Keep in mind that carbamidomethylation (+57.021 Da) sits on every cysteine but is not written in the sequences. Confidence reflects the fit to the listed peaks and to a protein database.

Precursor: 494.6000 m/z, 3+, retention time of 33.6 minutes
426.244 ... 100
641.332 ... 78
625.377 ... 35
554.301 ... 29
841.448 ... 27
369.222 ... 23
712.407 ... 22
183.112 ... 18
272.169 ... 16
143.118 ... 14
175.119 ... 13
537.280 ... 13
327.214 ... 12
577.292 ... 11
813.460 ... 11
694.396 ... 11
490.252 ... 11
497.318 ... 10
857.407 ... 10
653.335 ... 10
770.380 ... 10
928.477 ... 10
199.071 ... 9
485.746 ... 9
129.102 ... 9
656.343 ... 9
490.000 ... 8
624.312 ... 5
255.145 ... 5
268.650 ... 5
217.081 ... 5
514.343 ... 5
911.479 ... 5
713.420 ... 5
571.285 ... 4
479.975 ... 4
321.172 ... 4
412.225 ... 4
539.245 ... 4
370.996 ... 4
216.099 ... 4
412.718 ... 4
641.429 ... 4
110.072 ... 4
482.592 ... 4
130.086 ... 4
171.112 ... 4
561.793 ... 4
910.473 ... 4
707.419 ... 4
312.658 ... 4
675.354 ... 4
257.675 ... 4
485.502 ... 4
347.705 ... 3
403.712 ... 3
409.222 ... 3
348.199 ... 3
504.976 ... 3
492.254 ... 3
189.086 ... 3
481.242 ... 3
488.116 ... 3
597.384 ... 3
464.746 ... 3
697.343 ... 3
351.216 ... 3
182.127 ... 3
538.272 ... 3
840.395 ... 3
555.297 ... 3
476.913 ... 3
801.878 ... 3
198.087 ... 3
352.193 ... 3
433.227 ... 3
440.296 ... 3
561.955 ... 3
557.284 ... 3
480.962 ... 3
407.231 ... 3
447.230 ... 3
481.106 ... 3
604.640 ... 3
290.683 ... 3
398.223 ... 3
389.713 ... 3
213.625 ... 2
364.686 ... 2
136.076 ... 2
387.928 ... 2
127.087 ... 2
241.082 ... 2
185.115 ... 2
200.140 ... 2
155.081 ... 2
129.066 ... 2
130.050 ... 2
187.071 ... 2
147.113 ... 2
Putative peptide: [Acetyl]-RKLGQSESQGPPR
P(correct): 0.85
Could also be: RK[Acetyl]LGQSESQGPPR (prob. 0.05)
Precursor error: +2.4 ppm
Share of listed intensity explained: 69%
Protein match: 26S proteasome non-ATPase regulatory subunit 9 (PSMD9, O00233)
Measured neutral mass: 1480.778 Da
Order not shown by the fragments: R1-K2
Peak annotations for the leading candidate:
int. GP-CO: 127.087
int. LG-CO: 143.118
int. GP: 155.081
int. LG: 171.112
y1: 175.119
y3(2+): 185.115
int. SE-CO: 189.086
int. QS-H2O: 198.087
int. SE-H2O: 199.071
y4(2+): 213.625
int. QS: 216.099
int. SE: 217.081
y2-NH3: 255.145
y2: 272.169
y6-NH3(2+): 312.658
y6(2+): 321.172
b2: 327.214
b6-H2O(2+): 347.705
b6-NH3(2+): 348.199
y3-NH3: 352.193
y3: 369.222
y4-NH3: 409.222
b7-H2O(2+): 412.225
b7-NH3(2+): 412.718
y4: 426.244
b3: 440.296
b8(2+): 464.746
b4: 497.318
y5-NH3: 537.280
y5: 554.301
b10(2+): 557.284
a5: 597.384
y6-NH3: 624.312
b5: 625.377
y6: 641.332
b6-H2O: 694.396
b6: 712.407
y7: 770.380
a7: 813.460
b7: 841.448
y8: 857.407
b8-H2O: 910.473
b8: 928.477

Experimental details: Material from Homo sapiens was analysed. The spectra were recorded with HCD fragmentation.